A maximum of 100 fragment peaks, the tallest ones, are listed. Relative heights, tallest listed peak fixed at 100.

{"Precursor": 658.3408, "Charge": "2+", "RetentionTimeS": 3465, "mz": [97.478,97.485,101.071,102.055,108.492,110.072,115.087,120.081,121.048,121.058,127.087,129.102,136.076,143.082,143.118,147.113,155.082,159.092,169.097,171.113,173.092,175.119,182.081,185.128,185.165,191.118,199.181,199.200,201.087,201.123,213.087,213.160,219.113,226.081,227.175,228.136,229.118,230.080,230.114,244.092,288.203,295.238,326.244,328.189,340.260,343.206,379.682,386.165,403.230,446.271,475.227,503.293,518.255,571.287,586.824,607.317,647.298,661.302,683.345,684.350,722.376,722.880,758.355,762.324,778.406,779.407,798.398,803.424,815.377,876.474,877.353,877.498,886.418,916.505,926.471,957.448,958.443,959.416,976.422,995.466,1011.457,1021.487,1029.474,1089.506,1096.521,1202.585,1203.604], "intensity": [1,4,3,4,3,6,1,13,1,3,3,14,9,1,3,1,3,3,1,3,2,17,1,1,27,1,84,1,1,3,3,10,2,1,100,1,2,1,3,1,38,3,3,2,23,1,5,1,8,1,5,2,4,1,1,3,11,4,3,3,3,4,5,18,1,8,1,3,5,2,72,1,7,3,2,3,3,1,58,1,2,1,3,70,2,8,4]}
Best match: ILLVDDEDDLR
Estimated confidence: 0.99
Also possible: -
Modified residues: none
Calculated monoisotopic mass: 1314.6667 Da
Share of listed intensity explained: 74%
Source protein: Two component transcriptional regulator, winged helix family (Pden_2374, A1B4M0)
Residues: 7-17
Organism: Paracoccus denitrificans
Order taken from the database: none
Annotated peaks: 102.055 = immonium E, 175.119 = y1+, 185.165 = internal LV-CO, 199.181 = a2+, 201.123 = internal DL-CO, 213.160 = internal LV, 227.175 = b2+, 229.118 = internal DL, 288.203 = y2+, 326.244 = internal LLV, 328.189 = internal LVD, 340.260 = b3+, 403.230 = y3+, 518.255 = y4+, 647.298 = y5+, 762.324 = y6+, 877.353 = y7+, 976.422 = y8+, 1089.506 = y9+, 1202.585 = y10+

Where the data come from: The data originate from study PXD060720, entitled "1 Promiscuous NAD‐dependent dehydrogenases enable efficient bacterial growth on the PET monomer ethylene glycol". The sample was taken from Paracoccus denitrificans SD1. Digest: trypsin. MS instrument: Orbitrap Exploris 480 | fragmentation: HCD.